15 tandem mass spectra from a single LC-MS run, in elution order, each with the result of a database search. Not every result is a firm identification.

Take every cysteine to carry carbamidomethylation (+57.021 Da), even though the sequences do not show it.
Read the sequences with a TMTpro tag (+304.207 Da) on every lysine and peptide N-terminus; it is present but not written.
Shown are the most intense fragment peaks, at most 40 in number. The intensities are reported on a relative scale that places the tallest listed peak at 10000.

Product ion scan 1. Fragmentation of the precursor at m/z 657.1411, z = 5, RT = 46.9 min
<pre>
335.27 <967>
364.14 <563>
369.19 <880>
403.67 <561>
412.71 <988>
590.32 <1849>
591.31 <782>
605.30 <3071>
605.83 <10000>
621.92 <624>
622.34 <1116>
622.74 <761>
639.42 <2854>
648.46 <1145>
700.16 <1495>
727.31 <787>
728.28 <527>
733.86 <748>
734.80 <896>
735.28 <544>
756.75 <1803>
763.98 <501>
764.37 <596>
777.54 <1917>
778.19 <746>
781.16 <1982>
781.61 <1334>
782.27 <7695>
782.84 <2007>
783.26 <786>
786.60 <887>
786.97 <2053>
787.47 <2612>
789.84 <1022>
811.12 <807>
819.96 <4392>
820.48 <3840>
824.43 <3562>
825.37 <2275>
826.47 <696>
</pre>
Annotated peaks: 364.14 [y7++] | 412.71 [y8++] | 590.32 [y6] | 591.31 [y6 isotope] | 648.46 [y12-H2O++] | 727.31 [y7] | 734.80 [y14++] | 786.97 [b15+++] | 819.96 [b16+++] | 824.43 [y8] | 825.37 [y8 isotope]
Assignment: NRPEYTGCVKPGETCVPHGSTAVR selected as M+1 [toss-up, 50%]; alternatively N(deam)RPEYTGCVKPGETCVPHGSTAVR [long shot, 5%]
The 1 Da shift has two readings: isotope or deamidation.

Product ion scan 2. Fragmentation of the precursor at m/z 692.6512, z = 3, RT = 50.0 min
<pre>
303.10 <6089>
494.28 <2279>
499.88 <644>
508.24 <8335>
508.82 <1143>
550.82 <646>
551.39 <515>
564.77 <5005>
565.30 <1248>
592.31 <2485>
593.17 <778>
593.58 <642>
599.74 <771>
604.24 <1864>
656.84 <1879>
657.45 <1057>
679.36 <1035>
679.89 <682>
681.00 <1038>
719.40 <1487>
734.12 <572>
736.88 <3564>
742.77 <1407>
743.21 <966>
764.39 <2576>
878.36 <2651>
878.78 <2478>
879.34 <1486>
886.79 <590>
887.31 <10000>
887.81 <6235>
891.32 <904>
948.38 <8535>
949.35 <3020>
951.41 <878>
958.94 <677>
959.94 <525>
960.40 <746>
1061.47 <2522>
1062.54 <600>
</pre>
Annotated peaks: 303.10 [y2] | 508.24 [b7++] | 564.77 [b8++] | 592.31 [b3] | 593.17 [b3 isotope] | 593.58 [b9++] | 599.74 [y10++] | 604.24 [y4] | 656.84 [y11++] | 679.36 [b11++] | 719.40 [y5] | 736.88 [b12++] | 742.77 [y13++] | 764.39 [b5] | 878.36 [b6 or b14-H2O++] | 887.31 [b14++] | 891.32 [y7] | 948.38 [y8] | 949.35 [y8 isotope] | 951.41 [b15++] | 1061.47 [y9] | 1062.54 [y9 isotope]
Assignment: ATN(deam)GDNHLGGDDWDQR [very likely, 95%]
Modified residues: deamidation on N3
Formula: C79[13C]7H127N25[15N]2O33
Calculated monoisotopic mass: 2074.9265 Da

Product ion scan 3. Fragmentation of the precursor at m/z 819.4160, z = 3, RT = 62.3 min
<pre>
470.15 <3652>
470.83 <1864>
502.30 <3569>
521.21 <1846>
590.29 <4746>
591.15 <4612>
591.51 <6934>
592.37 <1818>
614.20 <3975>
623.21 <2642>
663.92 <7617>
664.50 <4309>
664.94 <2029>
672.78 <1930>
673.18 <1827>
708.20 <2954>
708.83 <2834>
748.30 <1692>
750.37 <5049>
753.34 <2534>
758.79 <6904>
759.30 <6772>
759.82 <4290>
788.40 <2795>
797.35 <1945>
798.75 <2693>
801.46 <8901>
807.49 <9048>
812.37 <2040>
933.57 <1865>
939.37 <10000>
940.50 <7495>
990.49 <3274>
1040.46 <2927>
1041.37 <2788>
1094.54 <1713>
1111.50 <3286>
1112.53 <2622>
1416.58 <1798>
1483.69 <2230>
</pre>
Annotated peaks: 470.15 [y9++] | 502.30 [y4] | 521.21 [y10++] | 663.92 [b11-H2O++] | 672.78 [b11++] | 708.20 [b12++] | 753.34 [y16-NH3++ or y16-H2O++] | 758.79 [b13++] | 807.49 [b14++] | 933.57 [b6] | 939.37 [y9] | 940.50 [y9 isotope] | 990.49 [b7] | 1040.46 [y10] | 1111.50 [y11] | 1112.53 [y11 isotope]
Assignment: VDLGDEGPGTVATPGGPEPETR selected as M+1 [very likely, 90%]
Modified residues: only the fixed ones
Formula: C98[13C]7H168N26[15N]2O39
Calculated monoisotopic mass: 2454.2199 Da

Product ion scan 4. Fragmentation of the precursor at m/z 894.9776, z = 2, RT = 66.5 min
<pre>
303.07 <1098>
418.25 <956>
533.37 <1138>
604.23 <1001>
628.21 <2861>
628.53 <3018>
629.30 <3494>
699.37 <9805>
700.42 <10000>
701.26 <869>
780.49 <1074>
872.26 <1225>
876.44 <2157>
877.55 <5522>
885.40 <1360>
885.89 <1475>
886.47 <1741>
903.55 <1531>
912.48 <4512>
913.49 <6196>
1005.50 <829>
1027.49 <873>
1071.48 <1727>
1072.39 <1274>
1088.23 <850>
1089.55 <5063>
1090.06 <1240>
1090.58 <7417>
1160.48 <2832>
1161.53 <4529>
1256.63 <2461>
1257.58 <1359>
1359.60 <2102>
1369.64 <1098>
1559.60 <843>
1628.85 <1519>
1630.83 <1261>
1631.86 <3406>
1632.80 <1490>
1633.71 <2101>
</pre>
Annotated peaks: 303.07 [y2] | 418.25 [b1] | 533.37 [b2] | 604.23 [b3] | 628.21 [y5] | 699.37 [y6] | 903.55 [b6] | 1071.48 [y10] | 1072.39 [y10 isotope] | 1089.55 [b8] | 1160.48 [b9]
Assignment: LDAIADADAPVEQR selected as M+1 [near certain, 99%]
Modified residues: only the fixed ones
Formula: C70[13C]7H127N19[15N]2O27
Calculated monoisotopic mass: 1786.9386 Da

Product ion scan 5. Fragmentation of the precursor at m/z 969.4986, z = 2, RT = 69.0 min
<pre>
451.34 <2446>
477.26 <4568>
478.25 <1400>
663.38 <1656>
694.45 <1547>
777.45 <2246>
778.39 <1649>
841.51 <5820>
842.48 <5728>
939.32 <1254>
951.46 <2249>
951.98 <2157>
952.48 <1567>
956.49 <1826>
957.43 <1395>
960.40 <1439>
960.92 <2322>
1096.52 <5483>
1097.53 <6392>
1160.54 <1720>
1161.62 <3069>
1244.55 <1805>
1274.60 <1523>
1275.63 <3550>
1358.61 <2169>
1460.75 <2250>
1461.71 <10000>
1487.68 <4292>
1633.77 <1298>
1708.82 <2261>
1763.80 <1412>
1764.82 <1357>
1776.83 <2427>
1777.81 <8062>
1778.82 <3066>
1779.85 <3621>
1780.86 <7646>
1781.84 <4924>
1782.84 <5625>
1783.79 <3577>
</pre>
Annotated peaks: 451.34 [y1] | 477.26 [b2] | 478.25 [b2 isotope] | 663.38 [b4] | 694.45 [y3] | 778.39 [b5] | 841.51 [y4] | 956.49 [y5] | 957.43 [y5 isotope] | 960.40 [precursor-H2O++] | 1097.53 [b8] | 1160.54 [y7] | 1244.55 [b9] | 1275.63 [y8] | 1358.61 [b10] | 1461.71 [y10] | 1487.68 [b11]
Assignment: GDSVN(deam)GFDFNEK [very likely, 85%]
Modified residues: deamidation on N5
Formula: C73[13C]14H130N16[15N]4O29
Calculated monoisotopic mass: 1936.9664 Da

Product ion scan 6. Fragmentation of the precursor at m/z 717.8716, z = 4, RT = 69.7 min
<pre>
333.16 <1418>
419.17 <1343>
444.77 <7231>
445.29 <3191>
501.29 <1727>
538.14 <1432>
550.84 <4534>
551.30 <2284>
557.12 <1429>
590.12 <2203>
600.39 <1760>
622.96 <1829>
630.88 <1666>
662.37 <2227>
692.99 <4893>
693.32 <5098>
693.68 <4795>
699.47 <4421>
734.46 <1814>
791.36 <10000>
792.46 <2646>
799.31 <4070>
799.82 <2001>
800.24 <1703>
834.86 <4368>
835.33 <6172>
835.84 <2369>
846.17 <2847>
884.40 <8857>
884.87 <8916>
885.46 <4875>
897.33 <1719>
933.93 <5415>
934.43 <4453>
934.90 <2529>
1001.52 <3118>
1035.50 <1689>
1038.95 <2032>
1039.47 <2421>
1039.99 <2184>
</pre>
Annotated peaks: 333.16 [y3] | 419.17 [b1] | 501.29 [b2-NH3 or b7++] | 538.14 [y9++] | 557.12 [y15+++ or b3-H2O] | 590.12 [y16+++] | 622.96 [y17+++] | 630.88 [y11++] | 662.37 [y6] | 693.32 [y19+++] | 699.47 [y12++] | 791.36 [b5] | 792.46 [b5 isotope] | 799.31 [y7] | 799.82 [y14++] | 835.33 [y15++] | 884.87 [y16++] | 897.33 [b15++] | 933.93 [y17++] | 1001.52 [b7] | 1035.50 [b17++] | 1039.47 [y19++]
Assignment: NVGTDPLVVAEAHGQYLHDVDGTR selected as M+1 [near certain, 99%]
Modified residues: only the fixed ones
Formula: C118[13C]7H196N34[15N]2O41
Calculated monoisotopic mass: 2866.4534 Da

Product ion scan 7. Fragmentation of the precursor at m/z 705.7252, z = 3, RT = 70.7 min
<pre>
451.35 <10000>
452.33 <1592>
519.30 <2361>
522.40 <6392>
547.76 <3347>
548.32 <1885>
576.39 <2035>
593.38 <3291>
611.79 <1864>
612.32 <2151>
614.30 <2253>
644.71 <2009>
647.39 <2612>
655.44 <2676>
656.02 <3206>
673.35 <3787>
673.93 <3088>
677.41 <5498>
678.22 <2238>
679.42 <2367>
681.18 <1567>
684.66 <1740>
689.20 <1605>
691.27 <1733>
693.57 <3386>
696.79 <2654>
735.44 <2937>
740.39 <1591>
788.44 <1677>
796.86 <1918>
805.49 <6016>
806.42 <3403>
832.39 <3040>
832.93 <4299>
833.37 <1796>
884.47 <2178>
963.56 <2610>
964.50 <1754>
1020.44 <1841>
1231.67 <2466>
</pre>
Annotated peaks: 451.35 [y1] | 452.33 [y1 isotope] | 522.40 [y2] | 547.76 [y8++] | 576.39 [y9++ or y3-NH3] | 593.38 [y3] | 612.32 [y10++] | 644.71 [b10++] | 655.44 [y11++] | 740.39 [y4] | 796.86 [b13++] | 805.49 [b4] | 806.42 [b4 isotope] | 832.39 [b14++] | 884.47 [y6] | 963.56 [b6] | 964.50 [b6 isotope] | 1020.44 [b7]
Assignment: CNLISAGPLGSM(ox)AAK selected as M+1 [likely, 80%]; alternatively CNLISAGPIGSM(ox)AAK selected as M+1 [long shot, 20%]
Leucine and isoleucine cannot be told apart here.

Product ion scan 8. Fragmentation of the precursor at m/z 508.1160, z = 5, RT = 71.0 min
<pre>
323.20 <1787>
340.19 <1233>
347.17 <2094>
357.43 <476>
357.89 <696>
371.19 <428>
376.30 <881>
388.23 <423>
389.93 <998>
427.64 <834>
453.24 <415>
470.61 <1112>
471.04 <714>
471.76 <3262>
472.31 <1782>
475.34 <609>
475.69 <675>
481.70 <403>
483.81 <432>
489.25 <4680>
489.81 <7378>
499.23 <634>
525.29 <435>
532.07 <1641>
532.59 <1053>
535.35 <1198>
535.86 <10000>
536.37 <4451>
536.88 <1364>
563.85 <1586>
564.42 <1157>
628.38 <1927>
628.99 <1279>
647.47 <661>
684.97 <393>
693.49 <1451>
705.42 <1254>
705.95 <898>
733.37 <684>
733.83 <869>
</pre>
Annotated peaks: 471.76 [y6++] | 489.25 [y11+++] | 525.29 [b2] | 535.86 [b4++] | 563.85 [y8++] | 628.38 [y9++] | 647.47 [y3] | 684.97 [y10++] | 705.42 [b7++] | 733.83 [y11++]
Assignment: YGIKPLELAGTHPVK selected as M+1 [near certain, 99%]
Modified residues: only the fixed ones
Formula: C100[13C]21H198N22[15N]6O29
Calculated monoisotopic mass: 2534.5406 Da

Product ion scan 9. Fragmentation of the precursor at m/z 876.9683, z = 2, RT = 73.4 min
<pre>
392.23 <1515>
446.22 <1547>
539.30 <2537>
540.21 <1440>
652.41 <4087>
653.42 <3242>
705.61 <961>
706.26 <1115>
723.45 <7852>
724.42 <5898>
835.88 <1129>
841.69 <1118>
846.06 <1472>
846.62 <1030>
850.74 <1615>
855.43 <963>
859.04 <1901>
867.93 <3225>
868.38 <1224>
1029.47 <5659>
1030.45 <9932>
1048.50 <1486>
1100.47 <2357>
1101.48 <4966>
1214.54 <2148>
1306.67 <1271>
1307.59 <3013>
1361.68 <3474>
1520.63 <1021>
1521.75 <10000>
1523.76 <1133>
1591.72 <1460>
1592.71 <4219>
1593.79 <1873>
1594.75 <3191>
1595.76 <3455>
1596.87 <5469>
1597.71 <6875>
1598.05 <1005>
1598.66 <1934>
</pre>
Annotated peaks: 392.23 [b1] | 446.22 [y4] | 539.30 [b2] | 652.41 [b3] | 723.45 [b4] | 867.93 [precursor-H2O++] | 1029.47 [y10] | 1100.47 [y11] | 1306.67 [b10]
Assignment: SFLAPNIGSDVDGR selected as M+1 [likely, 75%]; alternatively SFLAPN(deam)IGSDVDGR [long shot, 20%]
The 1 Da shift has two readings: isotope or deamidation.

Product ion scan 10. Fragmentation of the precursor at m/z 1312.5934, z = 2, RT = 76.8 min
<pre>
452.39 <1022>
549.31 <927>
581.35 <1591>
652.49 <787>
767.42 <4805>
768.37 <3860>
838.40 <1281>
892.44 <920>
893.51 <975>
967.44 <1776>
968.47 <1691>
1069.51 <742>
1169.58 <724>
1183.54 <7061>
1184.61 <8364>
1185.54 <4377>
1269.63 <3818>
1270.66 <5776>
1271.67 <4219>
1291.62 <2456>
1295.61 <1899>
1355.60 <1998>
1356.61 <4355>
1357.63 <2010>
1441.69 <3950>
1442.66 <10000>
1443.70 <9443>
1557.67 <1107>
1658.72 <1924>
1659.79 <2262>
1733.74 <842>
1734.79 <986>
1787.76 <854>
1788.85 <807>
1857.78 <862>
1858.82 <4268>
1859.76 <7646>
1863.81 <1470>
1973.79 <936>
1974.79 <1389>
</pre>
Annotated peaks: 452.39 [b1] | 549.31 [y5] | 581.35 [b2] | 652.49 [b3] | 767.42 [b4] | 838.40 [b5] | 892.44 [y8] | 967.44 [b6] | 1183.54 [b8] | 1269.63 [y11] | 1355.60 [b10] | 1441.69 [y13] | 1857.78 [y17]
Assignment: FEADAETN(deam)GDTFEETLGTTDR [very likely, 95%]
Modified residues: deamidation on N8
Formula: C104[13C]7H167N25[15N]2O46
Calculated monoisotopic mass: 2623.1734 Da

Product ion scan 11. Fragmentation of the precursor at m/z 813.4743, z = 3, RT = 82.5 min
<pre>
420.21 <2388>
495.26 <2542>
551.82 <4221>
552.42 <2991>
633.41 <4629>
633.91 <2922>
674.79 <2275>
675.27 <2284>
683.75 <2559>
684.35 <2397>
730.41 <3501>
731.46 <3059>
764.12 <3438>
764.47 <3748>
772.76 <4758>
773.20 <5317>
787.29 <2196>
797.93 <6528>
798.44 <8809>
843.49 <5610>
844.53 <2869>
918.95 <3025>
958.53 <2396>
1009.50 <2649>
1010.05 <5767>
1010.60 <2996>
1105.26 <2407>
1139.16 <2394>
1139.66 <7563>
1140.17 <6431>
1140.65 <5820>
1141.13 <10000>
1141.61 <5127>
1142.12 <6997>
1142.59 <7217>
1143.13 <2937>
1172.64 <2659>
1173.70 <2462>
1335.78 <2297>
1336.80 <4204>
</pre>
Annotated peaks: 420.21 [b1] | 495.26 [b3++] | 551.82 [b4++] | 633.41 [b5++] | 684.35 [b6++] | 730.41 [y8] | 798.44 [b8++] | 843.49 [y9] | 844.53 [y9 isotope] | 918.95 [b11++] | 958.53 [y10] | 1010.05 [y16++] | 1172.64 [y12] | 1173.70 [y12 isotope] | 1335.78 [y13]
Assignment: DKHLYTLDLGALVAGSR selected as M+1 [near certain, 99%]
Modified residues: only the fixed ones
Formula: C97[13C]14H183N25[15N]4O31
Calculated monoisotopic mass: 2436.3986 Da

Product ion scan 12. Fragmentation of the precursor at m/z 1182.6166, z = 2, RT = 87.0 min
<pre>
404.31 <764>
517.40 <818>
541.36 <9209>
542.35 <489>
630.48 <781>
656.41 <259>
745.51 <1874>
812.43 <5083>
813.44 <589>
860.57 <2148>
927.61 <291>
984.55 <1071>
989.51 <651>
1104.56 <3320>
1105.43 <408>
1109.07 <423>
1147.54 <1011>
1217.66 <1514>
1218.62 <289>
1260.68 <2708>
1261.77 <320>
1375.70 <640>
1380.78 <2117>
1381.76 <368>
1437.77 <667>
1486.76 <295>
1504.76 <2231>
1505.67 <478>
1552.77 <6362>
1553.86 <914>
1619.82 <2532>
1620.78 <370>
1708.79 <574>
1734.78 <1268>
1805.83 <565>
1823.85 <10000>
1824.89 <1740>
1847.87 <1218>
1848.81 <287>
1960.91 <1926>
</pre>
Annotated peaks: 404.31 [b1] | 517.40 [b2] | 541.36 [y5] | 542.35 [y5 isotope] | 630.48 [b3] | 656.41 [y6] | 745.51 [b4] | 812.43 [y8] | 813.44 [y8 isotope] | 860.57 [b5] | 927.61 [y9] | 984.55 [y10] | 989.51 [b6] | 1104.56 [b7] | 1105.43 [b7 isotope] | 1147.54 [y11] | 1217.66 [b8] | 1218.62 [b8 isotope] | 1260.68 [y12] | 1261.77 [y12 isotope] | 1375.70 [y13] | 1380.78 [b9] | 1381.76 [b9 isotope] | 1437.77 [b10] | 1486.76 [y14-H2O] | 1504.76 [y14] | 1505.67 [y14 isotope] | 1552.77 [b11] | 1553.86 [b11 isotope] | 1619.82 [y15] | 1620.78 [y15 isotope] | 1708.79 [b13] | 1734.78 [y16] | 1805.83 [b14-H2O] | 1823.85 [b14] | 1824.89 [b14 isotope] | 1847.87 [y17] | 1848.81 [y17 isotope] | 1960.91 [y18]
Assignment: VLLDDEDLYGN(deam)GVDPVAVR [near certain, 98%]
Modified residues: deamidation on N11
Formula: C98[13C]7H167N23[15N]2O36
Calculated monoisotopic mass: 2363.2181 Da

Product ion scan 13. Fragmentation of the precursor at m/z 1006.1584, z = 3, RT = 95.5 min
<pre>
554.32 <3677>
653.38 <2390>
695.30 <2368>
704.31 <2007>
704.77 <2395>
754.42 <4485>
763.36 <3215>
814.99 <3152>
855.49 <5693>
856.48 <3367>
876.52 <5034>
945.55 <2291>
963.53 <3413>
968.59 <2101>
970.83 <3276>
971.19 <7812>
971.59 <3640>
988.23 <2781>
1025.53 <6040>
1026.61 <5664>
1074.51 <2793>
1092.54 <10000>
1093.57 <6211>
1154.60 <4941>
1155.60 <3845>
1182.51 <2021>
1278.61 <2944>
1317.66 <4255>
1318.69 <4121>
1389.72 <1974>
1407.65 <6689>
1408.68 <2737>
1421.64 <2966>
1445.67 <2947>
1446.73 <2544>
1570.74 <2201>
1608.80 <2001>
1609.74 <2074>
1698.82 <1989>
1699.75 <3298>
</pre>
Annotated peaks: 554.32 [y4] | 653.38 [y5] | 704.31 [b9++] | 754.42 [y6] | 763.36 [b4] | 855.49 [y7] | 856.48 [y7 isotope] | 876.52 [b5] | 945.55 [b6-H2O] | 963.53 [b6] | 968.59 [y8] | 1025.53 [y9] | 1074.51 [b7-H2O] | 1092.54 [b7] | 1093.57 [b7 isotope] | 1154.60 [y10] | 1155.60 [y10 isotope] | 1182.51 [b18++] | 1278.61 [b8] | 1317.66 [y11] | 1318.69 [y11 isotope] | 1389.72 [b9-H2O] | 1407.65 [b9] | 1408.68 [b9 isotope] | 1421.64 [b22++] | 1445.67 [y13] | 1446.73 [y13 isotope] | 1570.74 [b10] | 1608.80 [y14] | 1698.82 [b12]
Assignment: VDEDLSEWEYGAYEGLTTVEIHR selected as M+1 [near certain, 99%]
Modified residues: only the fixed ones
Formula: C128[13C]7H200N30[15N]2O46
Calculated monoisotopic mass: 3014.4470 Da

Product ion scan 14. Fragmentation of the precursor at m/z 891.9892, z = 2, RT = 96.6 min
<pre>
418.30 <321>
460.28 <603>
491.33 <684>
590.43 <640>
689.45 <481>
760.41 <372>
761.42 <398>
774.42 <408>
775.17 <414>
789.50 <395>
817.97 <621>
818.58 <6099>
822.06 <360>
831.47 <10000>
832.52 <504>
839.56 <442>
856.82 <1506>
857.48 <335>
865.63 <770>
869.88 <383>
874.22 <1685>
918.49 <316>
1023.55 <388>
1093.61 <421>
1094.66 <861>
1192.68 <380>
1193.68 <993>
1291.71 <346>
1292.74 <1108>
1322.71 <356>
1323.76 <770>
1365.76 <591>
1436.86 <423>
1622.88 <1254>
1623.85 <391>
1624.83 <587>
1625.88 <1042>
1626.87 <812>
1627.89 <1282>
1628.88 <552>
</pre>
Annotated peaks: 460.28 [y3] | 491.33 [b1] | 590.43 [b2] | 689.45 [b3] | 760.41 [b4] | 831.47 [b5] | 832.52 [b5 isotope] | 1023.55 [a7] | 1093.61 [y10] | 1192.68 [y11] | 1291.71 [y12] | 1322.71 [b10]
Assignment: WVVAAYGVGDWVR selected as M+1 [near certain, 99%]
Modified residues: only the fixed ones
Formula: C79[13C]7H125N19[15N]2O20
Calculated monoisotopic mass: 1780.9585 Da

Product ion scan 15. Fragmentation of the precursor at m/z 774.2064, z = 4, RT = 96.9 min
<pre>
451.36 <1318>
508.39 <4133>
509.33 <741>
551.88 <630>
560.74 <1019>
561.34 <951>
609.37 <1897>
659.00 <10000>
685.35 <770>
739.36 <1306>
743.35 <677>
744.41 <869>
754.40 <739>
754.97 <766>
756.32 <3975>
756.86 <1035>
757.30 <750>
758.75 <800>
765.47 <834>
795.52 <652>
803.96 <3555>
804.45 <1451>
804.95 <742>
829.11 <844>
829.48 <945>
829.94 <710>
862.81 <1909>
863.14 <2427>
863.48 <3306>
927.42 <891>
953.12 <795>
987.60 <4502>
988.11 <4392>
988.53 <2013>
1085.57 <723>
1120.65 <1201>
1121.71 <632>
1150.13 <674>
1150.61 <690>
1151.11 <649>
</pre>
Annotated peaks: 451.36 [y1] | 508.39 [y2] | 509.33 [y2 isotope] | 609.37 [y3] | 744.41 [y11++] | 795.52 [y4] | 803.96 [b10++] | 987.60 [b14++] | 1085.57 [b16++] | 1120.65 [y7] | 1121.71 [y7 isotope] | 1150.13 [b17++]
Assignment: N(deam)GKPVLGLFAPGNVPVEWTGK [likely, 75%]

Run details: This sample is of Streptomyces formicae origin. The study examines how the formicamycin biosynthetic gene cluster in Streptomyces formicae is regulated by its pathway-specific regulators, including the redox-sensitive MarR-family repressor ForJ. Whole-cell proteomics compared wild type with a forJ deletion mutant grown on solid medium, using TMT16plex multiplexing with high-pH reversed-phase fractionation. Enzymatic digestion was performed using trypsin. Recorded with CID fragmentation (instrument: Orbitrap Eclipse). Fragment masses are of low resolution, good to about 0.5 m/z.